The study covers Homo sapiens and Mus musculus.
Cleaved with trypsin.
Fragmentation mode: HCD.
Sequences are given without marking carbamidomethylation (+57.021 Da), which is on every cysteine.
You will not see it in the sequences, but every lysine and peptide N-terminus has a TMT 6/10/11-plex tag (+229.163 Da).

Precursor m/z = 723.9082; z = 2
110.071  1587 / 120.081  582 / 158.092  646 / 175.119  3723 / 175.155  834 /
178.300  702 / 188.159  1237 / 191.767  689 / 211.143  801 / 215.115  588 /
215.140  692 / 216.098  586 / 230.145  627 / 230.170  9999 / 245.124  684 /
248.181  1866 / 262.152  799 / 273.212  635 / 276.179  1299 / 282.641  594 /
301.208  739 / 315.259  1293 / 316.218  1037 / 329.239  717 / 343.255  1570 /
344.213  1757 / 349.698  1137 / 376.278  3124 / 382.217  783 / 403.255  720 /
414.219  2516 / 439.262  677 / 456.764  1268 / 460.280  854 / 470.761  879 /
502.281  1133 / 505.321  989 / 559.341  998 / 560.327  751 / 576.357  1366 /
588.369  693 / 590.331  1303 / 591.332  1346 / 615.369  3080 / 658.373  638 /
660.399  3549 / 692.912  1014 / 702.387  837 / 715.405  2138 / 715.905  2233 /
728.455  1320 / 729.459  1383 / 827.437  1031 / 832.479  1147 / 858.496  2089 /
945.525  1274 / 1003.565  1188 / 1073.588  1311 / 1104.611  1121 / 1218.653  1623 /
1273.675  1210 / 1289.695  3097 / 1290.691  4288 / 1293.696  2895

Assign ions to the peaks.
y1 at 175.119 | y2 at 262.152 | y5 at 590.331 | y8 at 945.525 | b1 at 344.213 | b3 at 502.281 | b4 at 615.369 | b5 at 728.455 | y1-NH3 at 158.092 | y2-NH3 at 245.124 | a1 at 316.218 | p-NH3^2 at 715.405 | cleaved tag at 230.170 | p-NH3^2+i at 715.905

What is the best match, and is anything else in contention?
NTGLLESQLSR
Assignment confidence: firm, 99%

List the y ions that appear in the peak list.
y1, y2, y5 and y8.

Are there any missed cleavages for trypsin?
Missed sites: 0.